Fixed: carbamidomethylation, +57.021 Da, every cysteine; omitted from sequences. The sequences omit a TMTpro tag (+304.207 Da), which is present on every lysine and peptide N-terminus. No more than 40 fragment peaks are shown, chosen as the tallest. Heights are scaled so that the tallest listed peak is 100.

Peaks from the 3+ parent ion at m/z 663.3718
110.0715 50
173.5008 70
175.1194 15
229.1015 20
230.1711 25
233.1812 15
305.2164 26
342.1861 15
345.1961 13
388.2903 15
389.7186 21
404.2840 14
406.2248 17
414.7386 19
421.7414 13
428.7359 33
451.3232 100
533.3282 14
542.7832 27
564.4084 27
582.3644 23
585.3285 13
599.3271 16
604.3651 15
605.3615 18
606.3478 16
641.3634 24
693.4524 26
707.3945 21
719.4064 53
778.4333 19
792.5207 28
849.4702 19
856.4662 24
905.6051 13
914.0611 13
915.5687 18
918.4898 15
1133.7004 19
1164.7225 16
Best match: TETAAASLTQQMK
Probability: 0.90
Modifications: only the fixed ones
Theoretical neutral mass: 1987.0905 Da
Precursor mass error: +1.5 ppm
Explained intensity: 26%
Bond coverage: 5 of 12
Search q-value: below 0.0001
Protein: Centrosomal protein of 55 kDa (Cep55, Q8BT07)
Position in protein: 209-221
Precursor neutral mass: 1987.094 Da
Matched peaks:
tag ion 305.2164
y1 451.3232
y2 582.3644
y9 2+ 641.3634
b4 707.3945
b5 778.4333
b6 849.4702
b7-H2O 918.4898

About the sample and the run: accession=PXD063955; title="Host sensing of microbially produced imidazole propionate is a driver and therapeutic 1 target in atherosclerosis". Organism of origin: Mus musculus. Protease for the digest: trypsin. Acquisition: HCD on Orbitrap Fusion.